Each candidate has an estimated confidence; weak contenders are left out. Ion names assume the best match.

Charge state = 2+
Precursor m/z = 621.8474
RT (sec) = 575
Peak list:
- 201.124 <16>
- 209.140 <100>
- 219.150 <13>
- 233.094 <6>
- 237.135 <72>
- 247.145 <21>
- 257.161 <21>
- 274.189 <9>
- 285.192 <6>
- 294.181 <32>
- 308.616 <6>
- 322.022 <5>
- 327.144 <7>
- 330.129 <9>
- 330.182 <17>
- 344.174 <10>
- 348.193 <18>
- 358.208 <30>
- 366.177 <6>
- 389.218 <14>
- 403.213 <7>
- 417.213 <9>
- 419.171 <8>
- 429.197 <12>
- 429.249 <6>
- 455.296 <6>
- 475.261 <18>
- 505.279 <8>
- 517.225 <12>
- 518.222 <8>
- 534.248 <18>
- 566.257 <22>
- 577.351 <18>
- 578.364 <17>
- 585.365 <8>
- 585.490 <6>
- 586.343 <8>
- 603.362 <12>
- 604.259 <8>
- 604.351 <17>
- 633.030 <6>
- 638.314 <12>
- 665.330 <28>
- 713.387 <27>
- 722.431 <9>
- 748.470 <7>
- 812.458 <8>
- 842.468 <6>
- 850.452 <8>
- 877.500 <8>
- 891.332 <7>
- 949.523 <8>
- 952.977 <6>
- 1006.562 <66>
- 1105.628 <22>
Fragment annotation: 294.18 -> y2 +FK, 578.36 -> y4 +K(+57.02)V, 748.47 -> y6 +AV, 877.50 -> y7 +E, 1006.56 -> y8 +E, 1105.63 -> y9 +V, 237.14 -> b2 +HV, 366.18 -> b3 +E, 566.26 -> b5 +EA, 665.33 -> b6 +V, 850.45 -> b7 +K(+57.02), 949.52 -> b8 +V, 475.26 -> b8++, 417.21 -> b7-NH3++, 209.14 -> a2, 219.15 -> internal VF-CO, 247.15 -> internal VF, 285.19 -> internal VK(+57.02), 330.13 -> internal EEA, 429.20 -> internal VEEA, 455.30 -> internal AVK(+57.02)V
Proposed sequence: HVEEAVK(+57.02)VFK (fairly high)
Mods: carbamidomethylation on K7 | Formula: C57H91N15O16 | Precursor error: +2.8 ppm | Matched intensity: 56% | Observed mass: 1241.680 Da | Order taken from the database: F9-K10

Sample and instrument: Sample species: Galleria mellonella. The sample: material: saliva; time: larva; medium: beeswax. The digest was prepared with trypsin. Measurements were performed with Q Exactive HF as the instrument.